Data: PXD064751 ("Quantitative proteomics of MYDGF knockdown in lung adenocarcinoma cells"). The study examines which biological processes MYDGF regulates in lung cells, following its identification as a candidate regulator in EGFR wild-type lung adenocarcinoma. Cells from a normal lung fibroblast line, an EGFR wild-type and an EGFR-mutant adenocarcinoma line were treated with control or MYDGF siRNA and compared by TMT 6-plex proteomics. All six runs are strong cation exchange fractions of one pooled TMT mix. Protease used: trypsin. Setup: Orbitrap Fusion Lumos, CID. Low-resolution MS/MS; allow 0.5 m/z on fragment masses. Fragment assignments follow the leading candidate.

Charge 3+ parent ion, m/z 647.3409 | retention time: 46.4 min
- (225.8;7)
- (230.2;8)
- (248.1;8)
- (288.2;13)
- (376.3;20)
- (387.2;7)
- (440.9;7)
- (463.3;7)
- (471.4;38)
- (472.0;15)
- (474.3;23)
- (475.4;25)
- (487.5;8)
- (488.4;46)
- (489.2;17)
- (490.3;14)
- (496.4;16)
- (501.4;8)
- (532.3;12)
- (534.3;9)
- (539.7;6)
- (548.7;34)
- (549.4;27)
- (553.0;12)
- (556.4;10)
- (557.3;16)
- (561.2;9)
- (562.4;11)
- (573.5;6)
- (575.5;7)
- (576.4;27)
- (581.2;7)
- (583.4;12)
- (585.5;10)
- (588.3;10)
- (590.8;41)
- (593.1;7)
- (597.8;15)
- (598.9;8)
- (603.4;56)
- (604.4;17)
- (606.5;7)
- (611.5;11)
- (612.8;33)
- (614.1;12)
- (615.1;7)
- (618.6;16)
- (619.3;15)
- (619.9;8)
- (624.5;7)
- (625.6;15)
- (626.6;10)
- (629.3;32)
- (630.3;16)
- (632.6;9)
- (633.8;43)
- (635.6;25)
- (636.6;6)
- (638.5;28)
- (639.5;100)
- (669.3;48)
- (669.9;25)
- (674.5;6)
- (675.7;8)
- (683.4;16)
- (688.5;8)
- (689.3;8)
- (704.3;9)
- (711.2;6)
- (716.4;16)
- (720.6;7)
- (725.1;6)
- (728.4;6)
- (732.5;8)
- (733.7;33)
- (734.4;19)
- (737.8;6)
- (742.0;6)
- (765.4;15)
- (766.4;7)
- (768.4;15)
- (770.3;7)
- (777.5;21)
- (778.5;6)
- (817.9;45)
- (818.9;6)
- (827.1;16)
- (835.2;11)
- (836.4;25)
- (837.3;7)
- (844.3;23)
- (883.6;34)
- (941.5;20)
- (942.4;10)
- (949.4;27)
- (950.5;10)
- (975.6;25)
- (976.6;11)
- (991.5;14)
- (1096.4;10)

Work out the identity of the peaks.
288.2 = y2, 387.2 = y3, 474.3 = y4, 496.4 = y8^2, 539.7 = b7-H2O^2, 548.7 = b7^2, 553.0 = y9^2, 588.3 = y10^2, 603.4 = y5, 604.4 = y5 M+1, 612.8 = b8^2, 669.3 = b9^2, 716.4 = y6, 733.7 = b10^2, 765.4 = b4, 766.4 = b4 M+1, 777.5 = b11^2, 817.9 = b12-H2O^2, 827.1 = b12^2, 836.4 = b5, 837.3 = b5 M+1, 883.6 = b13^2, 949.4 = b6, 950.5 = b6 M+1, 991.5 = y8, 1096.4 = b7

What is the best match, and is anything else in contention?
* (tmt)-QYEDALM(ox)QLESVLR, 99%

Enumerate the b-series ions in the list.
b4, b5, b6, b7, b8, b9, b10, b11, b12 and b13.

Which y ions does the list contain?
y2, y3, y4, y5, y6, y8, y9 and y10.

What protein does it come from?
Cytochrome P450 20A1 (CYP20A1, Q6UW02), residues 223 to 236.

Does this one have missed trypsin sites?
No site was missed.